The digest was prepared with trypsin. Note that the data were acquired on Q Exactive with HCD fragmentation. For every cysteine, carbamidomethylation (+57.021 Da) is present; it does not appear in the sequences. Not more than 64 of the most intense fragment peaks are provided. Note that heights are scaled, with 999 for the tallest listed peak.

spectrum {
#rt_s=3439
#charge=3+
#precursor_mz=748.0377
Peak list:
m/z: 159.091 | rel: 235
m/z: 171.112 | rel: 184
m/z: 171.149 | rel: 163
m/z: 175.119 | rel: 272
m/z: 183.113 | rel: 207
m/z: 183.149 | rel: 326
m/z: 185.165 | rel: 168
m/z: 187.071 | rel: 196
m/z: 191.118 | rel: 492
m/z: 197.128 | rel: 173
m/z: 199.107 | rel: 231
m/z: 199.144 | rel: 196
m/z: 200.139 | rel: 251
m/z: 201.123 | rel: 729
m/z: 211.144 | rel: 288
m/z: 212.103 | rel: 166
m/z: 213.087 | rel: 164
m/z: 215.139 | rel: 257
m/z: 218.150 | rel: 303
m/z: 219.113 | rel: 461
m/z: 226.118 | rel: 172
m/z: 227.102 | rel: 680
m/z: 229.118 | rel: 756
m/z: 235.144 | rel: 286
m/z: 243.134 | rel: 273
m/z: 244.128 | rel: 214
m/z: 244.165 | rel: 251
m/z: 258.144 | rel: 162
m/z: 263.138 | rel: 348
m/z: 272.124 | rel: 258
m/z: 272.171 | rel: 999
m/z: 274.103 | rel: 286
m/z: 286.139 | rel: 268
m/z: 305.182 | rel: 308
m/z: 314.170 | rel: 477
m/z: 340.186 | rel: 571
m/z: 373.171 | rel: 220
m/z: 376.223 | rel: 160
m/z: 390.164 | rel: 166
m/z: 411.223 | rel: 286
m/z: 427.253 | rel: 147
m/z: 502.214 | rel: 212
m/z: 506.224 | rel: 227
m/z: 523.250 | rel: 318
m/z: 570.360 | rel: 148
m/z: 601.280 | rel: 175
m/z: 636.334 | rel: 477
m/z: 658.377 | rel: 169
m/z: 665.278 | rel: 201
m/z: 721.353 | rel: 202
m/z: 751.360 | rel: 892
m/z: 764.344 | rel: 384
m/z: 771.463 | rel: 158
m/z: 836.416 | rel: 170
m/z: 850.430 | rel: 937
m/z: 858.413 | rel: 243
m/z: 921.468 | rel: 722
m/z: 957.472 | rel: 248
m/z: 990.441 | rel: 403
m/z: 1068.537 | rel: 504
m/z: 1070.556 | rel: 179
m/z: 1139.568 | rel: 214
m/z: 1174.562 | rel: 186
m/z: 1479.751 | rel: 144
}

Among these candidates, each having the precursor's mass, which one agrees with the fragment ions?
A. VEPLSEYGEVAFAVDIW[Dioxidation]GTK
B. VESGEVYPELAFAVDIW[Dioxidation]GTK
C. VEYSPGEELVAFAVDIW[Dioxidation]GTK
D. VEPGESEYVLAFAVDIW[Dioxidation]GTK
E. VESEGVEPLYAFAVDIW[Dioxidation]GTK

Option B.

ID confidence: good, 90%
Fragment ions: [(159.091, "Imm-W"), (201.123, "a2"), (229.118, "b2"), (274.103, "internal ESG"), (286.139, "internal GEV"), (305.182, "y3"), (314.170, "internal ELA"), (340.186, "internal PEL"), (373.171, "b4"), (390.164, "internal YPE"), (411.223, "internal PELA"), (502.214, "b5"), (506.224, "y4-NH3"), (523.250, "y4"), (601.280, "b6"), (636.334, "y5"), (751.360, "y6"), (764.344, "b7"), (850.430, "y7"), (921.468, "y8"), (990.441, "b9"), (1068.537, "y9"), (1139.568, "y10"), (1174.562, "b11")]